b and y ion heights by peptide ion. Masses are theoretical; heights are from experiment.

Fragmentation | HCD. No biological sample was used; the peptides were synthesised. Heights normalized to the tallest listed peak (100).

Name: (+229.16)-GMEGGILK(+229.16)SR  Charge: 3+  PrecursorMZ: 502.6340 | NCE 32
175.119	49	y1
262.151	7	y2
287.192	6	b1
310.208	4	y3(2+)
366.750	12	y4(2+)
418.232	12	b2
423.292	6	y5(2+)
451.803	5	y6(2+)
480.314	100	y7(2+)
544.835	14	y8(2+)
547.275	54	b3
604.296	6	b4
610.355	13	y9(2+)
619.409	6	y3
622.875	60	b8(2+)
661.318	81	b5
666.391	74	b9(2+)
732.493	6	y4
774.402	43	b6
887.486	6	b7

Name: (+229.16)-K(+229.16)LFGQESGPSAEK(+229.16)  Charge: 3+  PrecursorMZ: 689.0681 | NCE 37
294.218	19	b1(2+)
332.197	2	y4(2+)
350.760	29	b2(2+)
376.276	64	y1
380.724	23	y5(2+)
409.234	4	y6(2+)
424.294	32	b3(2+)
452.805	28	b4(2+)
505.318	51	y2
516.834	64	b5(2+)
576.355	49	y3
581.355	100	b6(2+)
587.428	30	b1
624.871	60	b7(2+)
653.382	59	b8(2+)
663.387	56	y4
700.512	15	b2
701.908	7	b9(2+)
745.424	20	b10(2+)
760.440	59	y5
780.943	9	b11(2+)
817.462	53	y6
845.464	12	b12(2+)
847.581	13	b3
1032.661	16	b5
1161.703	16	b6
1218.616	16	y10
1248.735	12	b7
1305.757	15	b8
1365.685	8	y11
1478.769	6	y12
1489.842	1	b10
1560.879	2	b11
1689.921	2	b12

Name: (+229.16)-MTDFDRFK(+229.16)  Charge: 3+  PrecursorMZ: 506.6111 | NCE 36
262.176	2	y2(2+)
340.226	57	y3(2+)
361.211	11	b1
376.276	38	y1
397.740	2	y4(2+)
462.258	8	b2
471.274	100	y5(2+)
498.245	12	b6(2+)
523.344	43	y2
528.787	2	y6(2+)
577.285	92	b3
579.311	10	y7(2+)
724.354	10	b4
839.381	29	b5
1157.615	1	y7

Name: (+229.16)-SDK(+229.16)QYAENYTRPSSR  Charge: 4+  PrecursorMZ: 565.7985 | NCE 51
175.119	48	y1
262.151	12	y2
301.672	4	y5(2+)
317.202	12	b1
349.183	12	y3
352.196	3	y6(2+)
395.247	37	b3(2+)
432.229	71	b2
433.728	3	y7(2+)
446.236	100	y4
459.276	68	b4(2+)
490.749	9	y8(2+)
540.808	39	b5(2+)
576.327	21	b6(2+)
640.848	19	b7(2+)
672.321	7	y11(2+)
697.869	11	b8(2+)
703.385	3	y6
736.350	3	y12(2+)

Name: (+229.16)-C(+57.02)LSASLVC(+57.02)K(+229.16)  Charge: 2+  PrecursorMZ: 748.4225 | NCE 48
376.276	21	y1
390.201	100	b1
503.285	32	b2
536.306	26	y2
590.317	41	b3
635.375	7	y3
661.354	28	b4
748.386	32	b5
861.470	3	b6

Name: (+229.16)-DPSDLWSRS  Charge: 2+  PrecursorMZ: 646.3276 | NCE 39
262.151	6	y2
345.197	100	b1
349.183	6	y3
442.250	2	b2
474.233	2	y8(2+)
529.282	4	b3
535.262	5	y4
593.806	7	b8(2+)
644.309	84	b4
648.346	51	y5
757.393	28	b5
763.373	3	y6
850.405	2	y7
943.472	5	b6
947.458	67	y8
1030.504	2	b7

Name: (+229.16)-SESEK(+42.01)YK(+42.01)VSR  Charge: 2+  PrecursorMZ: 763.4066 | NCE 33
175.119	100	y1
262.151	33	y2
317.202	61	b1
361.219	22	y3
416.716	4	b5(2+)
446.245	74	b2
531.325	15	y4
583.301	4	b7(2+)
662.319	32	b4
694.388	9	y5
832.425	30	b5
864.494	13	y6
1080.568	9	y8
1165.594	5	b7
1351.694	4	b9

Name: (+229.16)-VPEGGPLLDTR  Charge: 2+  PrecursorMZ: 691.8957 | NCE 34
175.119	5	y1
276.167	100	y2
329.239	72	b1
391.194	2	y3
527.780	3	y10(2+)
555.334	5	b3
612.355	1	b4
669.377	4	b5
714.414	1	y6
828.457	6	y8
879.514	2	b7
957.500	1	y9
992.598	1	b8
1054.553	38	y10
1107.625	17	b9

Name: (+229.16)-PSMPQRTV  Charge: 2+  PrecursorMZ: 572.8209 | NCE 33
118.086	4	y1
219.134	22	y2
375.235	8	y3
414.255	22	b2
463.758	97	b6(2+)
514.281	34	b7(2+)
545.295	100	b3
600.346	33	y5
731.387	9	y6
770.407	26	b5
818.419	11	y7

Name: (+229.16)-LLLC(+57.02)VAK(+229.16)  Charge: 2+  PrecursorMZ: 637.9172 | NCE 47
343.254	100	b1
376.276	21	y1
447.313	18	y2
456.338	50	b2
546.381	6	y3
569.422	19	b3
706.412	6	y4
729.453	9	b4
819.496	2	y5
828.521	1	b5
932.580	1	y6

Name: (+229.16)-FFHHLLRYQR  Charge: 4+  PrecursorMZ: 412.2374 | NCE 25
175.119	7	y1
303.178	2	y2
329.195	84	y7(3+)
331.187	9	b3(2+)
368.217	15	y5(2+)
374.881	10	y8(3+)
377.239	17	b1
399.716	9	b4(2+)
423.904	2	y9(3+)
424.759	66	y6(2+)
456.258	4	b5(2+)
466.241	4	y3
491.277	2	b9(3+)
493.288	100	y7(2+)
524.307	52	b2
561.818	9	y8(2+)
635.352	3	y9(2+)
661.366	36	b3